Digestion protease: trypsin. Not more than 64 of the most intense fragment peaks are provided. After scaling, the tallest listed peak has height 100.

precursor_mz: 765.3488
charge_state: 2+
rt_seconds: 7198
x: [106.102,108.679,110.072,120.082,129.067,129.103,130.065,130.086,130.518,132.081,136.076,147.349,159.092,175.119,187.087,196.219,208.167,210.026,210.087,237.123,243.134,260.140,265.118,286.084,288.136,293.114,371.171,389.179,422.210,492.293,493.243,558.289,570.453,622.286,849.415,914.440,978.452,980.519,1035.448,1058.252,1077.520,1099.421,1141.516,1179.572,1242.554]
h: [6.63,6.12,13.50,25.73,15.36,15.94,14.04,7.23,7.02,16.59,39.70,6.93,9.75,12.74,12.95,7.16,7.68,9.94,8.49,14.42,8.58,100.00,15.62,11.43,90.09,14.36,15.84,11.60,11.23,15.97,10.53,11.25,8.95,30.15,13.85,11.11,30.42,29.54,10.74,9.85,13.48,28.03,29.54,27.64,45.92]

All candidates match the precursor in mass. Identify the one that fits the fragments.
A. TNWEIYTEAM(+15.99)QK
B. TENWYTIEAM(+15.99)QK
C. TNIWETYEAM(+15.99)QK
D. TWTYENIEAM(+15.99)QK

Candidate D. A count of matched b and y ions gives 3 for A, 3 for B, 3 for C and 9 for D.

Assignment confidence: secure, 99%
Labelled peaks: 129.103 (y1-H2O) | 130.086 (y1-NH3) | 136.076 (imm Y) | 159.092 (imm W) | 237.123 (int TY-CO) | 243.134 (int IE) | 260.140 (a2) | 265.118 (int TY) | 288.136 (b2) | 293.114 (int YE) | 371.171 (b3-H2O) | 389.179 (b3) | 422.210 (y3) | 493.243 (y4) | 558.289 (y5-CH4SO) | 622.286 (y5) | 849.415 (y7) | 978.452 (y8) | 1077.520 (y9-CH4SO) | 1141.516 (y9) | 1242.554 (y10)